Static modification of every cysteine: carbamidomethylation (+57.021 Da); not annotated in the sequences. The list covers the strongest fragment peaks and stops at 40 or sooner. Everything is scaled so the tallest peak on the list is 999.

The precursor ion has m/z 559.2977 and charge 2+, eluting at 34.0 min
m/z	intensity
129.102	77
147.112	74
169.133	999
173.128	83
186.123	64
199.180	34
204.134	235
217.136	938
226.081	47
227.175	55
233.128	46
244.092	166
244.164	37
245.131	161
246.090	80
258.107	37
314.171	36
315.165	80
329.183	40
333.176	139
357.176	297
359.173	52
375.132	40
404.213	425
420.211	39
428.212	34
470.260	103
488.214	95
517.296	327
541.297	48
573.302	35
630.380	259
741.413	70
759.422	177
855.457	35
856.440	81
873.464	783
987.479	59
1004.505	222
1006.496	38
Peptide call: LMNELIAEGK - high, 99%
Mods: none | Elemental formula: C48H84N12O16S | Theoretical neutral mass: 1116.5849 Da | Precursor mass error: -3.6 ppm | Share of listed intensity explained: 79% | Bonds covered: 9 of 9 | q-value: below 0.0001 | Organism: Flavobacterium johnsoniae | Neutral mass: 1116.581 Da | Stretches of unproven order: none
Peak annotations:
129.10  y1-H2O
147.11  y1
186.12  y2-H2O
199.18  internal-LI-CO
204.13  y2
217.14  a2
226.08  internal-NE-H2O
227.18  internal-LI
244.09  internal-NE
245.13  b2
246.09  internal-MN
258.11  internal-AEG
314.17  internal-IAE
315.17  y3-H2O
333.18  y3
357.18  internal-NEL
359.17  b3
375.13  internal-MNE
404.21  y4
470.26  internal-NELI
488.21  b4
517.30  y5
630.38  y6
741.41  y7-H2O
759.42  y7
855.46  y8-H2O
856.44  y8-NH3
873.46  y8
987.48  y9-NH3
1004.51  y9

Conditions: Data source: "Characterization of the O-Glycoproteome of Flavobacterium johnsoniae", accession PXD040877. Source species: Flavobacterium johnsoniae UW101. Sample details: strain: UW101; extract: SDS-PAGE gel bands, trypsin digest. The protein sample was treated with trypsin for digestion. Data were collected on Orbitrap Fusion Lumos.